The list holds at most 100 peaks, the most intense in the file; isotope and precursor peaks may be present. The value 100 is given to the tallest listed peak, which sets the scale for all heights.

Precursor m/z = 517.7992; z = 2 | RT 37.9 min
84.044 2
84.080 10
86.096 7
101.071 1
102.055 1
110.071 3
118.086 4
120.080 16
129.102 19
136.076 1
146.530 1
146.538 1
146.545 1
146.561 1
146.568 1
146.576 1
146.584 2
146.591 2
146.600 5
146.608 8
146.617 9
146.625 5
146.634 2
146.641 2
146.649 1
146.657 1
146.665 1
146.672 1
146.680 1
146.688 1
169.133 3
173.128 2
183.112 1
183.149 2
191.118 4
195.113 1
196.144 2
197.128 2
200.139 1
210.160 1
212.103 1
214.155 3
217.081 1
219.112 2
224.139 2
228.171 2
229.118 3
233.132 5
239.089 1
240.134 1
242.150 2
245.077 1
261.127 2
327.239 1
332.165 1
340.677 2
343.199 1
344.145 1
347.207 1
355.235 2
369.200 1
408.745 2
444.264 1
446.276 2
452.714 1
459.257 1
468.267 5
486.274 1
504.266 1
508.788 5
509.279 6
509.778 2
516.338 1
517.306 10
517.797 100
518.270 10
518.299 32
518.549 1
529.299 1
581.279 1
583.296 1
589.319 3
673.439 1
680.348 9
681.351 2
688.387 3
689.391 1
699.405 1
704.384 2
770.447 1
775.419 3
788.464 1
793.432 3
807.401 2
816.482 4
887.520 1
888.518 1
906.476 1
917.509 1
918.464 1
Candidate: FAKVKVDEV (99%)
Modified residues: none
Error: +2.9 ppm
Intensity explained: 54%
Cleavages seen: 7 of 8
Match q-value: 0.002
Measured neutral mass: 1033.584 Da
Marked peaks:
y1: 118.086
y5: 589.319
y6: 688.387
y7: 816.482
y7 2+: 408.745
y8: 887.520
y8 2+: 444.264
b2: 219.112
b3: 347.207
b4: 446.276
b6: 673.439
b7: 788.464
b8: 917.509
b8 2+: 459.257
y2-H2O: 229.118
y3-H2O: 344.145
a2: 191.118
parent-H2O 2+: 508.788
parent-NH3 2+: 509.279
parent 2+: 517.797
VKV internal: 327.239
KVD internal: 343.199
immonium E-H2O: 84.044
immonium K-NH3: 84.080
immonium E: 102.055
immonium F: 120.080
parent-NH3 2+ iso1: 509.778
parent 2+ iso1: 518.299
y6 iso1: 689.391
y8 iso1: 888.518

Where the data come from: Sample from Homo sapiens. Digestion: none; peptides measured without protease treatment. Spectra were acquired by HCD fragmentation; the instrument was Orbitrap Fusion.